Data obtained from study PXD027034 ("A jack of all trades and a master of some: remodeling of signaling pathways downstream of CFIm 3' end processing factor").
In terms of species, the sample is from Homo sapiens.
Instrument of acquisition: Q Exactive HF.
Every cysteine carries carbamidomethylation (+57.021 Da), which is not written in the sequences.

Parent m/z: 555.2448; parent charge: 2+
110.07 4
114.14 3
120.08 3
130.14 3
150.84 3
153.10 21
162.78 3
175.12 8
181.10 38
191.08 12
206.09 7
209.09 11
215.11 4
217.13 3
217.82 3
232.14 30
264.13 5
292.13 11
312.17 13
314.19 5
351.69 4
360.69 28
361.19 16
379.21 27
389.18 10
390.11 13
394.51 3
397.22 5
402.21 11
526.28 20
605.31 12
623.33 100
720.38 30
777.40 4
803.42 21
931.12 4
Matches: no peptide assigned
Precursor neutral mass: 1108.475 Da